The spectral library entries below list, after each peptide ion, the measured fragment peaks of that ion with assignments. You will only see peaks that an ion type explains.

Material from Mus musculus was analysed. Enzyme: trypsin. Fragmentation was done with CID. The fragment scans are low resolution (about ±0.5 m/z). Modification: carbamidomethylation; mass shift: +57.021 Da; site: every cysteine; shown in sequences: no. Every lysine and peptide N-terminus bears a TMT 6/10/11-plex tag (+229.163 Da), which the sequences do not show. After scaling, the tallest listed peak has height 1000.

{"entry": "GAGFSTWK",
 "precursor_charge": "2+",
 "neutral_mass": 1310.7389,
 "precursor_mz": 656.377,
 "mzs": [376.33, 562.24, 645.17, 647.33, 663.19, 750.23, 936.26, 954.23],
 "intensities": [284, 458, 152, 1000, 84, 355, 99, 172],
 "ann": ["y1", "y2 or b4", "y3-18", "precursor-18^2+", "y3", "y4 or b6", "b7", "y6"]}
ID confidence: 95%

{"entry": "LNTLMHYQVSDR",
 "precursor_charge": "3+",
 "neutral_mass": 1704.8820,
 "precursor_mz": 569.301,
 "mzs": [452.71, 470.16, 476.05, 551.66, 558.14, 563.12, 586.11, 604.08, 605.04, 615.69, 665.34, 671.29, 766.15, 767.15, 768.25, 802.35, 904.14],
 "intensities": [338, 372, 136, 1000, 203, 889, 89, 397, 96, 202, 300, 139, 306, 561, 83, 469, 84],
 "ann": ["y7^2+", "b6^2+", "y4", "b7^2+", "b3", "precursor-18^3+", "y5-18", "y5", "y5 isotope", "b8^2+", "b9^2+", "b4", "b11^2+", "y6", "y6 isotope", "b5", "y7"]}
ID confidence: 99%

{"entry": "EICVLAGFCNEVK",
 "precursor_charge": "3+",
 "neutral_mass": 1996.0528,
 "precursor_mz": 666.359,
 "mzs": [376.26, 377.28, 439.94, 458.49, 472.48, 475.28, 486.89, 513.40, 560.67, 683.63, 731.21, 811.66, 915.34, 972.49],
 "intensities": [1000, 280, 301, 210, 122, 620, 121, 113, 624, 265, 107, 615, 194, 102],
 "ann": ["y1", "y1 isotope", "y5^2+", "b6^2+", "b2", "y2", "b7^2+", "y6^2+", "b8^2+", "y10^2+", "b4", "b12^2+", "b6", "b7"]}
ID confidence: 99%

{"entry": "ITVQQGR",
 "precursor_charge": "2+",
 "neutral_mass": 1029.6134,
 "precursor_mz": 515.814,
 "mzs": [158.04, 175.13, 315.26, 343.22, 360.20, 444.28, 488.25, 507.03, 525.21, 543.28, 587.22, 588.21, 671.28, 688.26, 689.35, 799.36, 856.30, 857.23],
 "intensities": [55, 86, 268, 499, 66, 225, 80, 725, 86, 394, 121, 56, 468, 1000, 93, 277, 307, 39],
 "ann": ["y1-17", "y1", "a1", "b1", "y3", "b2", "y4", "precursor-18^2+", "b3-18", "b3", "y5", "y5 isotope", "b4 or y6-17", "y6", "y6 isotope", "b5", "b6", "b6 isotope"]}
ID confidence: 99%